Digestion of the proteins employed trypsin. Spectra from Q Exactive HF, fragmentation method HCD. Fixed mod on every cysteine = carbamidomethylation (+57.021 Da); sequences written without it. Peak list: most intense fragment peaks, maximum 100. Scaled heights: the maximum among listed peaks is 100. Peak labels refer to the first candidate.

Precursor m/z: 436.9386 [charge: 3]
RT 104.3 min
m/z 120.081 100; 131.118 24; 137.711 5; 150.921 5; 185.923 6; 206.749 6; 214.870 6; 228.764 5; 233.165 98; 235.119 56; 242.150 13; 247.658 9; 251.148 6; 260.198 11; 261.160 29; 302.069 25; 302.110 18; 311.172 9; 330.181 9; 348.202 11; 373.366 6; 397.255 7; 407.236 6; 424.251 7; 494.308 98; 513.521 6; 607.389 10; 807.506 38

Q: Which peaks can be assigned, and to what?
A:
imm(F): 120.081
a_2: 233.165
internal PH: 235.119
internal LQ: 242.150
y_4++: 247.658
internal HL: 251.148
y_2: 260.198
b_2: 261.160
internal LPH: 348.202
y_3: 397.255
y_4: 494.308
y_5: 607.389
y_7: 807.506

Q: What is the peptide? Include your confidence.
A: FILQSLLPHLK
ID confidence: 0.99